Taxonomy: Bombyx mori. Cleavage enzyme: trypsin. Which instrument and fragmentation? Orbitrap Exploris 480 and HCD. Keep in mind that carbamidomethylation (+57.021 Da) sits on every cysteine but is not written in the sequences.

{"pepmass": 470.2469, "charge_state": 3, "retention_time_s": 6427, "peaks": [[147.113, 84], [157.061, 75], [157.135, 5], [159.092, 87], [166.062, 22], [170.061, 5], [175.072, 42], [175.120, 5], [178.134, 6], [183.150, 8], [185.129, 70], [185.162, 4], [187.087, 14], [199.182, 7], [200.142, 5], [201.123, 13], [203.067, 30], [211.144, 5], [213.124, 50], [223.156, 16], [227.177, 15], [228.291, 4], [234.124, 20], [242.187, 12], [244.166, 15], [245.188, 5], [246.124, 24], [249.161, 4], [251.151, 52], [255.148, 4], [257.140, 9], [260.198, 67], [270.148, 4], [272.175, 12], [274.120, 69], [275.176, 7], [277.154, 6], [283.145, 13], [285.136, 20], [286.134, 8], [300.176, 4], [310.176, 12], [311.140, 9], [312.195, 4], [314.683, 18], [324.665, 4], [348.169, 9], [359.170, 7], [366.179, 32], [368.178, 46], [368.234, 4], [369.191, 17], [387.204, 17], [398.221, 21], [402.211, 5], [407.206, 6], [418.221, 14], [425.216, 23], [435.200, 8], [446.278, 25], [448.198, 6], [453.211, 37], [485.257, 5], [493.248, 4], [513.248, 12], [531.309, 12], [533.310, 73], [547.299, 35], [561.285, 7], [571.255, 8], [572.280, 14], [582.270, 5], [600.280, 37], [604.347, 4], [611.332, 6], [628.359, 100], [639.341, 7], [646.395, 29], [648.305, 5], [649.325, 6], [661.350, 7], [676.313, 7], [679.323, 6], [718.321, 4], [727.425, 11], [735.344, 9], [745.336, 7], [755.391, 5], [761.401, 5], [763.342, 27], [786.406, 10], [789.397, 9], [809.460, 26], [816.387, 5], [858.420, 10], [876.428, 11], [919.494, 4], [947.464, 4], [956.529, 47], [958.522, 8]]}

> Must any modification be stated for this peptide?
None to report.

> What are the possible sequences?
SDLHFYLSWLK [confident, 99%]

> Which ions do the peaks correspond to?
| m/z | ion |
|---|---|
| 147.113 | y1 |
| 159.092 | imm W |
| 175.072 | a2 |
| 203.067 | b2 |
| 242.187 | y2-H2O |
| 260.198 | y2 |
| 366.179 | int. DLH |
| 369.191 | int. LSW-H2O |
| 387.204 | int. LSW |
| 398.221 | int. LHF |
| 425.216 | a4 |
| 435.200 | b4-H2O |
| 446.278 | y3 |
| 448.198 | int. HFY |
| 453.211 | b4 |
| 513.248 | int. DLHF |
| 533.310 | y4 |
| 547.299 | y8^2+ |
| 561.285 | int. LHFY |
| 572.280 | a5 |
| 582.270 | b5-H2O |
| 600.280 | b5 |
| 646.395 | y5 |
| 661.350 | y10^2+ |
| 735.344 | a6 |
| 745.336 | b6-H2O |
| 763.342 | b6 |
| 809.460 | y6 |
| 858.420 | b7-H2O |
| 876.428 | b7 |
| 956.529 | y7 |

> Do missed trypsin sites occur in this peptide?
None present.

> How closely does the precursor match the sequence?
The expected m/z is 470.2468, making the error +0.1 ppm.